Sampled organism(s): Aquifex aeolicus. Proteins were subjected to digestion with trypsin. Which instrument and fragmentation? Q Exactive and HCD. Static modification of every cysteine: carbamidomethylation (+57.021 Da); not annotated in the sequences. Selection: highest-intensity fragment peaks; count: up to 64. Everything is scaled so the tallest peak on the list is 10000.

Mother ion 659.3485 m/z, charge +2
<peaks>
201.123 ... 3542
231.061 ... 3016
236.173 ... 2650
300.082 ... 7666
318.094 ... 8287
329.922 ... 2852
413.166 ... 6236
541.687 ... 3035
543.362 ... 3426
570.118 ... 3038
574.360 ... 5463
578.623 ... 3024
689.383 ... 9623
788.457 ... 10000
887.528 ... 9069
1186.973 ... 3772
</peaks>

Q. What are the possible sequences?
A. DDSIVVDGKEIK
Confidence: 99%

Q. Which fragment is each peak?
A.
  574.360 y5
  689.383 y6 +D
  788.457 y7 +V
  887.528 y8 +V
  231.061 b2 +DD
  318.094 b3 +S
  300.082 b3-H2O
  413.166 b4-H2O
  201.123 int. SI

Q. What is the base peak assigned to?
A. You are looking at y7 at m/z 788.457, which corresponds to the last 7 residues (VDGKEIK), charge 1+.

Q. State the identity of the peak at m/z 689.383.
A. Ion y6 is the peak at m/z 689.383: the last 6 residues (DGKEIK), charge 1+.

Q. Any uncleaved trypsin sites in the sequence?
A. After K9; 1 in total.

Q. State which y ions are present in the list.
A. y5, y6, y7 and y8.